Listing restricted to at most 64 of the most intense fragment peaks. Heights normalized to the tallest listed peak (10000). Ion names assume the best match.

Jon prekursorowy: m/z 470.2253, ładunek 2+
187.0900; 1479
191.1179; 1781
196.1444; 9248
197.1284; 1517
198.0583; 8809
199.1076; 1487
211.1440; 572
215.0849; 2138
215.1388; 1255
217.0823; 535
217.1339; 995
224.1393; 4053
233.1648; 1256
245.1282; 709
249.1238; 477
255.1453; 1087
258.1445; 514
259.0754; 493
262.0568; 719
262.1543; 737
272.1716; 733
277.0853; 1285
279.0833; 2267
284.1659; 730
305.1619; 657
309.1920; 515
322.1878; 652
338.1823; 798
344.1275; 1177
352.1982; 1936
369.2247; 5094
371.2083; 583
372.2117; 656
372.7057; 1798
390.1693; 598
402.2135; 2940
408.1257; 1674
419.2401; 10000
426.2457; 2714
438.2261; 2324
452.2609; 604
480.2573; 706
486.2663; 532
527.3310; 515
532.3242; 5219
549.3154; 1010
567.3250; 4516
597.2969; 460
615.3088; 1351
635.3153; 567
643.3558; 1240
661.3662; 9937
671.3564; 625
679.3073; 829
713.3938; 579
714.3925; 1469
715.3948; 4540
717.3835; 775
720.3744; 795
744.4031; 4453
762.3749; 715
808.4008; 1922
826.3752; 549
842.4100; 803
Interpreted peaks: 322.1878 y2 +FR, 419.2401 y3 +P, 532.3242 y4 +I, 661.3662 y5 +E, 808.4008 y6 +M[+15.9949], 279.0833 b2 +MM[+15.9949], 408.1257 b3 +E, 305.1619 y2-NH3, 402.2135 y3-NH3, 643.3558 y5-H2O, 744.4031 y6-CH4SO, 215.0849 b2-CH4SO, 344.1275 b3-CH4SO, 438.2261 precursor-CH4SO(2+), 390.1693 internal-M[+15.9949]EI
Assignment: MM[+15.9949]EIPFR
Estimated confidence: 98%
Close rivals: none
PTMs: oxidation on M2; Chemical formula: C41H66N10O11S2; Theoretical neutral mass: 938.4354 Da; Mass error: +0.7 ppm; Explained intensity: 38%; Backbone bonds with an ion: 5 of 6; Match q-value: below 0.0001; Protein match: Aminotransferase, class V (CT0070, Q8KG98); Position in protein: 358-364; Observed mass: 938.436 Da

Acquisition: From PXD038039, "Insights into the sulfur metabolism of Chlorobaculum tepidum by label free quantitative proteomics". Sample species: Chlorobaculum tepidum TLS. Recorded for this sample: material: whole cell lysate; time: 40 hours post incubation. Protease used: trypsin. Fragmented using HCD.